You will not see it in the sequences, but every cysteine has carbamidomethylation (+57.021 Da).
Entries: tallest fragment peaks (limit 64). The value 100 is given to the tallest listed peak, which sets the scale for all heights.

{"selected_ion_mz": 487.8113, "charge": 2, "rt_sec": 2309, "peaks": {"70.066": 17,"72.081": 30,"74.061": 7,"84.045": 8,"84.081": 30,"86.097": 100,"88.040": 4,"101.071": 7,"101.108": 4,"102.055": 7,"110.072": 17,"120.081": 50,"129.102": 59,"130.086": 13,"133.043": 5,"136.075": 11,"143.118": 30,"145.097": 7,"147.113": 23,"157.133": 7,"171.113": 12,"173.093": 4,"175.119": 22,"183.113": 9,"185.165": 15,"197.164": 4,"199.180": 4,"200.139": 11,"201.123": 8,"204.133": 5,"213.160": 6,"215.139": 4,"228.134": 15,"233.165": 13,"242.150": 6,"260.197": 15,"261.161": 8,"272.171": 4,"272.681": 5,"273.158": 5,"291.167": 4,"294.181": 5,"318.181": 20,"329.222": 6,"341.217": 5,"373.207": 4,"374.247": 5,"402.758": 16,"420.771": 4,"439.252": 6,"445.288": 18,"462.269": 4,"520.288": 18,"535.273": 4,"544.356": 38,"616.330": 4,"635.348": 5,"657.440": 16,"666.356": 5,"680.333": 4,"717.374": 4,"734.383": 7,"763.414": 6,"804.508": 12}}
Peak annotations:
175.119 → y1
374.247 → y3
445.288 → y4
544.356 → y5
272.681 → y5²⁺
657.440 → y6
329.222 → y6²⁺
804.508 → y7
402.758 → y7²⁺
171.113 → b2
318.181 → b3
143.118 → a2
185.165 → internal-IV-CO
200.139 → internal-AK
213.160 → internal-IV
233.165 → internal-IF-CO
242.150 → internal-VAA
261.161 → internal-IF
72.081 → imm. V
84.081 → imm. K-NH3
86.097 → imm. L/I
101.108 → imm. K
120.081 → imm. F
Interpretation: GIFIVAAKR
Estimated confidence: confident
Modified residues: none | Molecular formula: C46H79N13O10 | Calculated mass: 973.6073 Da | Mass error: +0.8 ppm | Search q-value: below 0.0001 | Protein match: Uncharacterized protein (100115937, A0A7M7GG25) | Residues: 7-15 | Taxon: Nasonia vitripennis | Measured neutral mass: 973.608 Da | Stretches of unproven order: G1-I2, A7-K8

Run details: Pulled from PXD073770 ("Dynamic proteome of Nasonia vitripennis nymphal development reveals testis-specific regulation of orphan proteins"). The sample under study is from Nasonia vitripennis. Enzymatic digestion was performed using trypsin. The instrument in this experiment was Q Exactive HF.